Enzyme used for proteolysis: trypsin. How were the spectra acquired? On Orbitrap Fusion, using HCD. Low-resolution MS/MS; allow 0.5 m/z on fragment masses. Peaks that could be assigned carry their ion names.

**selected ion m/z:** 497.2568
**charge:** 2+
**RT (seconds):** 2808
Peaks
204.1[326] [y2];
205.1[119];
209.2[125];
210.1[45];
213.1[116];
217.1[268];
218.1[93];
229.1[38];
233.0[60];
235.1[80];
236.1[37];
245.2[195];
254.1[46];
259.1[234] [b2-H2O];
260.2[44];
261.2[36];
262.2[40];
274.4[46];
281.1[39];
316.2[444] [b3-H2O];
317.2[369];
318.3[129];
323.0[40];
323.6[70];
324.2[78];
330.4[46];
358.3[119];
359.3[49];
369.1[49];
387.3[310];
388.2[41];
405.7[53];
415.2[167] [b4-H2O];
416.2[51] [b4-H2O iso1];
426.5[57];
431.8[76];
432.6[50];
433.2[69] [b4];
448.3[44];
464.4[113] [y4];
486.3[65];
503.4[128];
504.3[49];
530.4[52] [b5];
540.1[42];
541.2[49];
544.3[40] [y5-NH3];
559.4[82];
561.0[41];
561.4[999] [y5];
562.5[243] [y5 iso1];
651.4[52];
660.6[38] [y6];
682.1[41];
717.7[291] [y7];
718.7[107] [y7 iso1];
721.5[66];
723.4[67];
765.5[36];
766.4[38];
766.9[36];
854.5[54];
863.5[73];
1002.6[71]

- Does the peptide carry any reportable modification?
  Yes, report oxidation on M2.

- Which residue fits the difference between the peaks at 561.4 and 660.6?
  The residue mass of valine (V) is 99.1, which matches the gap of 99.2.

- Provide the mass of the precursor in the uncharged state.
  The value is 992.499 Da, the product of (m/z − 1.00728) and 2.

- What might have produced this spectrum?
  EM[Oxidation]GVPFLGK
Probability correct: 0.99

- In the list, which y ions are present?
  y2, y4, y5, y6 and y7.

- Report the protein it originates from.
  Cytosolic Fe-S cluster assembly factor NBP35 (NBP35, Q8H1Q2), residues 297 to 305.